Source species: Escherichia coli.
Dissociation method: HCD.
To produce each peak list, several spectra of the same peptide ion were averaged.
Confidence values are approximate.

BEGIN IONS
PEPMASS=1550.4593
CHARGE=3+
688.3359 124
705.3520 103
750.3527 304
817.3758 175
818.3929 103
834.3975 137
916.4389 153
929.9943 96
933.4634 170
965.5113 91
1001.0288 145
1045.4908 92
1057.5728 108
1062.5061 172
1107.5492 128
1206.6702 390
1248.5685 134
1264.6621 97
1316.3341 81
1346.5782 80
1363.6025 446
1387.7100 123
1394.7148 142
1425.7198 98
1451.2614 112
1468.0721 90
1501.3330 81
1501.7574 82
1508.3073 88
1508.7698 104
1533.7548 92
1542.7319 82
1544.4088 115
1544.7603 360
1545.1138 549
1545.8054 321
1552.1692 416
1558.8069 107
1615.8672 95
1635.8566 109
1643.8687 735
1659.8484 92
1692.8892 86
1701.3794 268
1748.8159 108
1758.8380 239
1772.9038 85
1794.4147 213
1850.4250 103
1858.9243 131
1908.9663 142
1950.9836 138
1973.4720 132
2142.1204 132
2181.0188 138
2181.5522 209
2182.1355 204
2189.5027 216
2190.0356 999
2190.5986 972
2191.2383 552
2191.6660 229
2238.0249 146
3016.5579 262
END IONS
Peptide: FTGANTLEVEGEN(deam)GKTVINFDNAIIAAGSRPIQLPFIPHEDPR
Confidence: strong, 90%
Close rivals: nothing close
Modified residues: deamidation on N13; Monoisotopic mass: 4648.3562 Da; Intensity explained: 47%; Organism: Escherichia coli; Residues the ladder does not order: F1-L7, G11-E12, G14-V17, N19-D21, N22-I24, G28-R30, P31-L34, P35-I37, P38-R43
Fragment assignments: 688.3359 (b7-NH3) | 705.3520 (b7) | 750.3527 (y6) | 817.3758 (b8-NH3) | 818.3929 (b8-NH3 isotope) | 834.3975 (b8) | 916.4389 (b9-NH3) | 929.9943 (y16++) | 933.4634 (b9) | 965.5113 (y17++) | 1001.0288 (y18++) | 1045.4908 (b10-NH3) | 1057.5728 (y19++) | 1062.5061 (b10) | 1107.5492 (y9) | 1206.6702 (y22++) | 1248.5685 (b12) | 1346.5782 (b13-NH3) | 1363.6025 (b13) | 1394.7148 (y25++) | 1451.2614 (y26++) | 1544.7603 (precursor-NH3+++) | 1545.1138 (precursor-NH3+++ isotope) | 1558.8069 (y13) | 1643.8687 (y30++) | 1692.8892 (y31-NH3++) | 1701.3794 (y31++) | 1748.8159 (b17) | 1794.4147 (y33++) | 1850.4250 (y34-NH3++) | 2238.0249 (b21)